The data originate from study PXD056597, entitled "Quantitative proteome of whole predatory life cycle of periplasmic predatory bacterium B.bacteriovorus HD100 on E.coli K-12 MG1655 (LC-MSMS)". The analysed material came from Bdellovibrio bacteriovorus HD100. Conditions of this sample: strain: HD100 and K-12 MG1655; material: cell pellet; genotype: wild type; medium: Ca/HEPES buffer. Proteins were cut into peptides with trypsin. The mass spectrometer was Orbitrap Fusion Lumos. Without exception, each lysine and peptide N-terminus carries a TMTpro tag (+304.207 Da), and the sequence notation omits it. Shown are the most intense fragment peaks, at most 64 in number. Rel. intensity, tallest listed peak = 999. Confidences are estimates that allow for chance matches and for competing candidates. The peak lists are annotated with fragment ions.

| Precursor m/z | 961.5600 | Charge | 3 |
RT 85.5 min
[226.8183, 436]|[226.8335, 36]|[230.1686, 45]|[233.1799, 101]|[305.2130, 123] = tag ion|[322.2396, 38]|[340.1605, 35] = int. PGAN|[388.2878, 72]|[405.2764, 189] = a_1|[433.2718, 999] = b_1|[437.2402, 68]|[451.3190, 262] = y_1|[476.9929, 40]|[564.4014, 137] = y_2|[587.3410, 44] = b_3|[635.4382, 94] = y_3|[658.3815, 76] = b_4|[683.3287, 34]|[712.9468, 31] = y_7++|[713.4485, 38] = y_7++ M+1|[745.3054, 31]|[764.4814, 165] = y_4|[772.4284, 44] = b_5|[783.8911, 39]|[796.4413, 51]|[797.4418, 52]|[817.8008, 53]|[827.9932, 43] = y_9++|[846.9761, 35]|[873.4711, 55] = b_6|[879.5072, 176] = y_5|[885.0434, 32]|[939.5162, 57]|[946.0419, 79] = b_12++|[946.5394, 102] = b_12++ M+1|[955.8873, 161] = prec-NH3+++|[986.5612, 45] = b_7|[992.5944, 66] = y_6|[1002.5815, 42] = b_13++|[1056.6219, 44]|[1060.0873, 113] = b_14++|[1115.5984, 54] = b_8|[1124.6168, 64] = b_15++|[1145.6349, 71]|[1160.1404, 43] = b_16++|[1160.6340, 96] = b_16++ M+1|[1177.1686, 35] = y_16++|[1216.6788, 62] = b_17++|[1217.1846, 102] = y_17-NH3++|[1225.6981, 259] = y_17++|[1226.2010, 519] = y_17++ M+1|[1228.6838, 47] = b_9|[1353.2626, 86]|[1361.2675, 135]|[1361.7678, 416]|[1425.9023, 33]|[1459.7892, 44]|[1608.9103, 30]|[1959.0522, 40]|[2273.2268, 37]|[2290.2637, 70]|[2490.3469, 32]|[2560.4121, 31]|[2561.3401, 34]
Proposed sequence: QPGANTLELTEKIDEALK
Reliability: 99%
Chemical formula: C109[13C]21H219N25[15N]6O40
Mass error: -0.0 ppm
Share of listed intensity explained: 65%
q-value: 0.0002
From protein: Cation efflux system protein, AcrB/AcrD/AcrF family protein (Bd2226, Q6ML00)
Protein positions: 259-276
Neutral mass: 2881.658 Da